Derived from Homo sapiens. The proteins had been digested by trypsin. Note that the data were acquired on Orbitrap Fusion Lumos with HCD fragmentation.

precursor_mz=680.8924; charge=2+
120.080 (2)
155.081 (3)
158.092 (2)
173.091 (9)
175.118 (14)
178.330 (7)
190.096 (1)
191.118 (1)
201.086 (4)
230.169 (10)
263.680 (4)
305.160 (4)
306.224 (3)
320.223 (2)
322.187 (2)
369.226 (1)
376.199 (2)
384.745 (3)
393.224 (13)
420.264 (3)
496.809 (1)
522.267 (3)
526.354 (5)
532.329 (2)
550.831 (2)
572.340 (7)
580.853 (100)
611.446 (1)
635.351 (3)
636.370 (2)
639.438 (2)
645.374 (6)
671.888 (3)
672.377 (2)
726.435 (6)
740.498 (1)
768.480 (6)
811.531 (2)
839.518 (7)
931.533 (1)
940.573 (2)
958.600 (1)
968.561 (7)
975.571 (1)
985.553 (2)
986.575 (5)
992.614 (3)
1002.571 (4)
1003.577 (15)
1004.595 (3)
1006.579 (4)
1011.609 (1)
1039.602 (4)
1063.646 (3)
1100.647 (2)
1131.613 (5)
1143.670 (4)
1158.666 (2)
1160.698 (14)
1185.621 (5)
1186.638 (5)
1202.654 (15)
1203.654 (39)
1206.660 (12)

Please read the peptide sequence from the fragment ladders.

For the precursor at m/z 680.8924 in charge state 2+, the neutral mass is 1359.770 Da.

For the y series, read from the C-terminus and start from water plus a proton (19.018):
y1 175.118: +156.100 = R
y2 322.187: +147.069 = F
y3 393.224: +71.037 = A
y4 522.267: +129.043 = E
y5 635.351: +113.084 = L/I
y6 992.614: +357.263 = K(+229.16)
y7 1063.646: +71.032 = A
y8 1160.698: +97.052 = P
Mass difference, last y ion to MH+: 200.08 = a gap that could be A + E

b ladder (N-terminus first), start = proton (1.007):
b2 201.086: +200.079 = a gap that could be A + E
b? 726.435: +525.349 = residues not identified by this step
b? 839.518: +113.083 = L/I
b? 968.561: +129.043 = E
b? 1039.602: +71.041 = A
Taking water and the last b ion from MH+ leaves 303.16 = a gap that could be F + R

Together the steps give <gap 200.079>PAK(+229.16)LEAFR, with each open stretch written as its mass. L stands for leucine or isoleucine, which have the same mass.

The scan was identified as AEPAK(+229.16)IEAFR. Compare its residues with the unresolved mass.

200.079 Da is AE, whose residues add up to 200.080.
Peptide mass: 1359.771 Da (calculated).

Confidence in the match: confident
Fragment assignments: 120.080: imm(F); 158.092: y1-NH3; 173.091: a2; 175.118: y1; 201.086: b2; 230.169: tag ion; 305.160: y2-NH3; 322.187: y2; 376.199: y3-NH3; 393.224: y3; 420.264: b6++; 496.809: y6++; 522.267: y4; 526.354: int PAK(+229.16); 532.329: y7++; 572.340: y8-NH3++; 580.853: y8++; 635.351: y5; 636.370: y9-H2O++; 639.438: int PAK(+229.16)I; 645.374: y9++; 671.888: precursor-H2O++; 672.377: precursor-NH3++; 726.435: b5; 768.480: int PAK(+229.16)IE; 839.518: b6; 968.561: b7; 992.614: y6; 1011.609: a8; 1039.602: b8; 1063.646: y7; 1143.670: y8-NH3; 1160.698: y8